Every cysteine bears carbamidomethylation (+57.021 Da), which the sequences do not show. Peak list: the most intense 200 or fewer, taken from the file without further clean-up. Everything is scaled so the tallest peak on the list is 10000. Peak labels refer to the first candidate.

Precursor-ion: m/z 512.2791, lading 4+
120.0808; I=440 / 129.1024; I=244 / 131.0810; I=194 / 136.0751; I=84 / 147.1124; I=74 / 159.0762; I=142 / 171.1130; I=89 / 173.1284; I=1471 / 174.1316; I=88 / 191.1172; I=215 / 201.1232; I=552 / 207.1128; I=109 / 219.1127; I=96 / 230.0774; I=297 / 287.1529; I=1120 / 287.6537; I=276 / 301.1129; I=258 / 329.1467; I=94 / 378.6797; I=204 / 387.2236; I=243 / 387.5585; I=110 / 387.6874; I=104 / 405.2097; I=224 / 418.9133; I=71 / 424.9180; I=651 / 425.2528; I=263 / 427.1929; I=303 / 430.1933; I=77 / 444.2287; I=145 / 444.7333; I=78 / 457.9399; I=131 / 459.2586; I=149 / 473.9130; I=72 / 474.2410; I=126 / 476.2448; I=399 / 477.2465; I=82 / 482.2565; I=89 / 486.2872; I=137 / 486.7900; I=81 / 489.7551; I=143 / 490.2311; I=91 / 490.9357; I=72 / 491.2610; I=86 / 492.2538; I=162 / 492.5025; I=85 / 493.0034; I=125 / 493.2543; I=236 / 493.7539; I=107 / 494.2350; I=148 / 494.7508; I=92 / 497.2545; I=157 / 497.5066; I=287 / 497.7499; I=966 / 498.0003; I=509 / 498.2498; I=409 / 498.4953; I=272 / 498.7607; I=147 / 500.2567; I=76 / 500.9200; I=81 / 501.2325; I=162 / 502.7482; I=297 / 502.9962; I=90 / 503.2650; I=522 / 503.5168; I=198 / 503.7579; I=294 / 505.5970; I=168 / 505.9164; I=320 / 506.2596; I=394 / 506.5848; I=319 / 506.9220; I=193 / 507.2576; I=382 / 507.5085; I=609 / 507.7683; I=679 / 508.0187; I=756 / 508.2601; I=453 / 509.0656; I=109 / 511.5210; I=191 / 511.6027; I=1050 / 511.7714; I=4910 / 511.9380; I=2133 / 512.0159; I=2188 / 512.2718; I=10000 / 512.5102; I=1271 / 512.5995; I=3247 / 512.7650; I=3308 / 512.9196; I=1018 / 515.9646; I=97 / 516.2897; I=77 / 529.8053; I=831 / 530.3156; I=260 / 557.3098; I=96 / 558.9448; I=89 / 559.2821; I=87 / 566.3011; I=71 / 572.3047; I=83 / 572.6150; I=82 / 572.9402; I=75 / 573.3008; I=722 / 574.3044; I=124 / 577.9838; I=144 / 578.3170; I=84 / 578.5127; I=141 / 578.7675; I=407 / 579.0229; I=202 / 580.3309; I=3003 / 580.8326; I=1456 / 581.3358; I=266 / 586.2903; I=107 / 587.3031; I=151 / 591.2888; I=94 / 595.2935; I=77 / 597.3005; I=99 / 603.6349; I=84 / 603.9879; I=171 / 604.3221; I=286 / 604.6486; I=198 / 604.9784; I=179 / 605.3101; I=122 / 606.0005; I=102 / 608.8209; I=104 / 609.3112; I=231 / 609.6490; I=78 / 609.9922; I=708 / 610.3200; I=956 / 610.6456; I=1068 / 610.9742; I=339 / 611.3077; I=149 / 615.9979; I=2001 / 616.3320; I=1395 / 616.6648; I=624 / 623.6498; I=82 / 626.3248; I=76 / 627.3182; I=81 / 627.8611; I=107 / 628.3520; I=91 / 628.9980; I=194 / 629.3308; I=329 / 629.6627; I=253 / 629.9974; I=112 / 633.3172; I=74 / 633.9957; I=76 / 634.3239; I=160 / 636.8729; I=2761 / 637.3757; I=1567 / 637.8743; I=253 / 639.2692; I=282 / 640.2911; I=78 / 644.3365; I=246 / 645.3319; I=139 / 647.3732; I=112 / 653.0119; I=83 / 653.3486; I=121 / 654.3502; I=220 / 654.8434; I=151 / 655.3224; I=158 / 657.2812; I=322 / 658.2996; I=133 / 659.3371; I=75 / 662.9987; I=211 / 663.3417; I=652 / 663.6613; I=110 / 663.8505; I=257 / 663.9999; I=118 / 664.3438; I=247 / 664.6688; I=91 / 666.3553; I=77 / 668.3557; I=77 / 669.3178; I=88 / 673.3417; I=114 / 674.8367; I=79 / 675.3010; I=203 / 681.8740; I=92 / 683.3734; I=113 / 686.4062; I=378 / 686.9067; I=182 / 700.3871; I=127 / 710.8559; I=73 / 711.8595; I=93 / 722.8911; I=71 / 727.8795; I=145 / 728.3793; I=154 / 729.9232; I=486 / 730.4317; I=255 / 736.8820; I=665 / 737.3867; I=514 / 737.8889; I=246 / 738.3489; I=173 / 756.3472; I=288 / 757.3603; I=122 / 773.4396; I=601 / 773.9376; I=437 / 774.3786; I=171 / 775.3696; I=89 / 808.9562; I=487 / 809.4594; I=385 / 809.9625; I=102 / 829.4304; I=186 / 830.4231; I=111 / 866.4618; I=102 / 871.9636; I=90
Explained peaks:
y1 +K: 147.1124
y8++: 486.2872
y9++ +S: 529.8053
y10++ +T: 580.3309
y10+++: 387.2236
y11++ +L: 636.8729
y11+++: 424.9180
y12++ +V: 686.4062
y12+++: 457.9399
y13++ +S: 729.9232
y14++ +S: 773.4396
y14+++: 515.9646
y15++ +A: 808.9562
y16+++ +D: 577.9838
y17+++ +N: 615.9979
b2 +SI: 201.1232
b4 +ND: 430.1933
b5 +A: 501.2325
b7 +SS: 675.3010
b14++: 736.8820
b18+++: 633.9957
y1-H2O: 129.1024
y5-NH3: 557.3098
y11-H2O++: 627.8611
b7-H2O: 657.2812
b8-H2O: 756.3472
b14-H2O++: 727.8795
b14-NH3++: 728.3793
a2: 173.1284
parent-NH3++++: 508.0187
AS-CO internal: 131.0810
AS internal: 159.0762
ND internal: 230.0774
NDA internal: 301.1129
a2 isotope: 174.1316
y10+++ isotope: 387.5585
y11+++ isotope: 425.2528
y8++ isotope: 486.7900
y16+++ isotope: 578.3170
y10++ isotope: 580.8326
y10++ 2nd isotope: 581.3358
y17+++ isotope: 616.3320
y17+++ 2nd isotope: 616.6648
y11++ isotope: 637.3757
y11++ 2nd isotope: 637.8743
y12++ isotope: 686.9067
y13++ isotope: 730.4317
b14++ isotope: 737.3867
b14++ 2nd isotope: 737.8889
y14++ isotope: 773.9376
y15++ isotope: 809.4594
y15++ 2nd isotope: 809.9625
First choice: SINDASSVLTSQRISSRPK [99%]
Modified residues: none; Molecular formula: C84H148N28O31; Monoisotopic mass: 2045.0865 Da; Precursor mass error: +0.4 ppm; Intensity explained: 31%; Backbone bonds with an ion: 12 of 18; Precursor neutral mass: 2045.087 Da; Order not shown by the fragments: S1-I2, Q12-I14, S15-P18

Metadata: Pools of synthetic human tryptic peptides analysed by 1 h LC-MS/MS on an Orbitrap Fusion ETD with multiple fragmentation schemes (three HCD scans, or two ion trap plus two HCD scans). Sample details: run type: standard. Fragmentation by HCD. The sample consists of synthetic peptides.